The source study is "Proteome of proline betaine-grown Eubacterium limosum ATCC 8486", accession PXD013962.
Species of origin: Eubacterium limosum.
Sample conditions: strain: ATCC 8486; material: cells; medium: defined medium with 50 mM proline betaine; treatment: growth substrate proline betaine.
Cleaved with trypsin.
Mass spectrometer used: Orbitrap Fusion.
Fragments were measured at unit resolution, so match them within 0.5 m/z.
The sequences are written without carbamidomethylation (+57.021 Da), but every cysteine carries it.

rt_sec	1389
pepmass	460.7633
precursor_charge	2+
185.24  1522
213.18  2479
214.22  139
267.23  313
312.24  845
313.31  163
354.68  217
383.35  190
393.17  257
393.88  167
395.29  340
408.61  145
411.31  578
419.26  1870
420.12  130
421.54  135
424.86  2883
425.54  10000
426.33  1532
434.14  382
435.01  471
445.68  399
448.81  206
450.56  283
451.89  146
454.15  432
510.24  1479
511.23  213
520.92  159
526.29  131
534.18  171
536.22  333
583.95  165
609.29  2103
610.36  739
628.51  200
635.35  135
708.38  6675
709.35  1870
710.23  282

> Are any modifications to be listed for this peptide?
Nope.

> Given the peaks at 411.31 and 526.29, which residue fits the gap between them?
Between the peaks lies a gap of 114.98, matching aspartate (D), for which the residue mass is 115.03.

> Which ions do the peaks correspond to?
y3 (395.29), y4 (510.24), y5 (609.29), y6 (708.38), y6 2+ (354.68), b2 (213.18), b3 (312.24), b4 (411.31), b5 (526.29), a2 (185.24), y4 isotope (511.23), y5 isotope (610.36), y6 isotope (709.35)

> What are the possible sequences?
IVVVDYGR (very strong)

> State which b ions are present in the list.
b2, b3, b4 and b5.